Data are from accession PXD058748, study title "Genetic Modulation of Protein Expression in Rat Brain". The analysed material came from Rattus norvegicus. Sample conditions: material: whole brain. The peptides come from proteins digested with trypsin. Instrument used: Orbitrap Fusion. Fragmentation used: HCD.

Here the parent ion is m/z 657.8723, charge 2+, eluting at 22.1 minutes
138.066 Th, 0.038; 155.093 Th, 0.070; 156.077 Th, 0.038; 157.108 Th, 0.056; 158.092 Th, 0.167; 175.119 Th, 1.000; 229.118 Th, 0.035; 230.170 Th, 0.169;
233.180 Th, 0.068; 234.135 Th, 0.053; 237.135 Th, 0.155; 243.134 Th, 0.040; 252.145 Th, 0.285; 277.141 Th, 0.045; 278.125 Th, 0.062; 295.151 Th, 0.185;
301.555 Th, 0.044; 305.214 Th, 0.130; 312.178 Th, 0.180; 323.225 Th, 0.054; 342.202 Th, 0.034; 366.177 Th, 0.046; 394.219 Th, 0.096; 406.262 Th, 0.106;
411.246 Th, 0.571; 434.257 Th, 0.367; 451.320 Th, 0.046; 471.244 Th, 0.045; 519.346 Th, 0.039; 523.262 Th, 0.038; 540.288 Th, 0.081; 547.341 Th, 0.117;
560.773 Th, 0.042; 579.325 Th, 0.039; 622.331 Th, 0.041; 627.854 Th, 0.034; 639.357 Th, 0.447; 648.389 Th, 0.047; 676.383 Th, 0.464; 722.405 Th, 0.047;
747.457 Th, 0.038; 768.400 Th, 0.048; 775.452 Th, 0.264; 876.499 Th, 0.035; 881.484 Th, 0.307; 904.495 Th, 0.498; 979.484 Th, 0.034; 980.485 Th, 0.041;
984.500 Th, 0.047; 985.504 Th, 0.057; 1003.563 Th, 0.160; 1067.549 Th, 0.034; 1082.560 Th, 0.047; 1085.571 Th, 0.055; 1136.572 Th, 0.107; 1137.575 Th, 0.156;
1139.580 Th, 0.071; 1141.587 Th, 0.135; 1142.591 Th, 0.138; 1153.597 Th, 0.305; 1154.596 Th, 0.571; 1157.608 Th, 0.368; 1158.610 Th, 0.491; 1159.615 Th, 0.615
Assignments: y1 (175.119), y2 (312.178), y3 (411.246), y4 (540.288), y5 (639.357), y6 (768.400), y7 (881.484), b1 (434.257), b2 (547.341), b3 (676.383), b4 (775.452), b5 (904.495), b6 (1003.563), y1-18 (157.108), y1-17 (158.092), y2-17 (295.151), y3-17 (394.219), y4-17 (523.262), y5-17 (622.331), a1 (406.262), a2 (519.346), a3 (648.389), a4 (747.457), a5 (876.499), internal-EV (229.118), internal-VH (237.135), internal-LE (243.134), internal-LEV (342.202), internal-EVH (366.177), internal-LEVE (471.244), cleaved tag (305.214)
Possible sequences: {"[TMTpro]-ELEVEVHR": "confident, 99%"}
Elemental formula: C51[13C]7H96N14[15N]2O18
Monoisotopic mass: 1313.7264 Da
Mass error: +2.8 ppm
Share of listed intensity explained: 57%
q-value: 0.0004
Protein's organism: Rattus norvegicus
Precursor neutral mass: 1313.730 Da
Residues the ladder does not order: none